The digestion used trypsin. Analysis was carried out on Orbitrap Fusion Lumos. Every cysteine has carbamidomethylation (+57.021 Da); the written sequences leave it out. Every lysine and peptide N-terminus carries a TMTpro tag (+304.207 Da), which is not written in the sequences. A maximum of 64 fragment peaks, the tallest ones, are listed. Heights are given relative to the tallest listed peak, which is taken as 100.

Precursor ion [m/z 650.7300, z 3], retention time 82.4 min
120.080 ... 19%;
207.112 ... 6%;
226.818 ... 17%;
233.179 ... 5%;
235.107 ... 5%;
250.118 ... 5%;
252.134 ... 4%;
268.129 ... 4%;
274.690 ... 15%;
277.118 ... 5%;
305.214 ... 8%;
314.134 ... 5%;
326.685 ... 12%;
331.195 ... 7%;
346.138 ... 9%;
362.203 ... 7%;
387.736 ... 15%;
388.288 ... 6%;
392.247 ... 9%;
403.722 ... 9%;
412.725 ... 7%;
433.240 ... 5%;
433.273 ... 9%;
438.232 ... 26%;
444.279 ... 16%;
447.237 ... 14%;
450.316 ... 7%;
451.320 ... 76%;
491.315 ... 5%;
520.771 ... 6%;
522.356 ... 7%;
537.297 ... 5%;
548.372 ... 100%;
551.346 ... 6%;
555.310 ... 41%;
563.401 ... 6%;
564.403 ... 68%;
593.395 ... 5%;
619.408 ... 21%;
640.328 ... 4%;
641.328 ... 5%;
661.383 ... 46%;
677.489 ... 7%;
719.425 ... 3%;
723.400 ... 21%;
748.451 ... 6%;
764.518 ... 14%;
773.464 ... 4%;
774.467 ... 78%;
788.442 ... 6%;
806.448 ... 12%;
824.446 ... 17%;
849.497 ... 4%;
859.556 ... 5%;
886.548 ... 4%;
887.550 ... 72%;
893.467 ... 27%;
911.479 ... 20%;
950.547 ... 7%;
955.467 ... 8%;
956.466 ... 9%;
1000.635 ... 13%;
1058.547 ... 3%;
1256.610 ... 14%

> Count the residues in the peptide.
A total of 12 residues.

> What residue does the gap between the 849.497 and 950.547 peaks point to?
That is a gap of 101.050, so it matches threonine (T) (residue mass 101.048).

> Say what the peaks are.
y2++ (274.69); tag ion (305.21); b1 (433.27); y1 (451.32); y2 (548.37); y3 (619.41); b3 (661.38); y4 (748.45); b4 (774.47); y5 (849.50); a5 (859.56); b5 (887.55); y6 (950.55); b6 (1000.64)

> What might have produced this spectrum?
QLDLLITTEAPK, 99%
Probably co-isolated: SYPATSFESILK, 3+, precursor 651.04. Ions: b2 (555.31); y2 (564.40); y3 (677.49); b4 (723.40); y4 (764.52); b5 (824.45); b6 (911.48); b7 (1058.55)